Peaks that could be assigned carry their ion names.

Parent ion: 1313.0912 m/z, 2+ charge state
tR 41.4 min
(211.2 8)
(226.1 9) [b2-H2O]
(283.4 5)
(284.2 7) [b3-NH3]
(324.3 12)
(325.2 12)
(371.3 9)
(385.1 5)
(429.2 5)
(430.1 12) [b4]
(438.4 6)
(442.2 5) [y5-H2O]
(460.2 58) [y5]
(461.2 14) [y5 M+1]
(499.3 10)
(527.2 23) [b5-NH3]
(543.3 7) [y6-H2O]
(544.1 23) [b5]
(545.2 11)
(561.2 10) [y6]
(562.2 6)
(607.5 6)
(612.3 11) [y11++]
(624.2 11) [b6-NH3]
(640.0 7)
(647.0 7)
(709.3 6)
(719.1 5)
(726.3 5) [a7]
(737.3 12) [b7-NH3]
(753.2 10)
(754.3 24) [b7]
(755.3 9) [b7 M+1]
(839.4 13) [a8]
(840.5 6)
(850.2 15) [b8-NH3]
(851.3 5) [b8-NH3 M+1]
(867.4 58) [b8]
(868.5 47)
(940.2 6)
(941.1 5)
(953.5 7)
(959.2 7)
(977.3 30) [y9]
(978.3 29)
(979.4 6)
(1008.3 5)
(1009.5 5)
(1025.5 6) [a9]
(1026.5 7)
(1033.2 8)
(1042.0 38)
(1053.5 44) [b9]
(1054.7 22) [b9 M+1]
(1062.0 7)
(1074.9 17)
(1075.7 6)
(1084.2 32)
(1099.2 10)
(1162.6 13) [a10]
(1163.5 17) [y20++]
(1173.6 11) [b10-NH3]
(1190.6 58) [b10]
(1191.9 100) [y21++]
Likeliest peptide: DKGENPLIWHPDMDREMTPGESA [secure, 99%]
Modifications: none
Theoretical neutral mass: 2624.1635 Da
Error: +1.6 ppm
Bonds covered: 12 of 22
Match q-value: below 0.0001
Protein match: Uncharacterized N-acetyltransferase YlbP (ylbP, O34468)
Organism: Bacillus subtilis
Residues the ladder does not order: D1-K2, P6-L7, P11-D12, M13-D14, R15-M17, P19-A23

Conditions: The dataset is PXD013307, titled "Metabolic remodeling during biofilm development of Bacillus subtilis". The sample was obtained from Bacillus subtilis subsp. subtilis NCIB 3610 = ATCC 6051 = DSM 10. Sample details: strain: NCIB 3610; material: pellicle biofilm cells; time: 28 h. Protein cleavage by trypsin. Fragmentation was carried out by HCD. Fragment masses are of low resolution, good to about 0.5 m/z.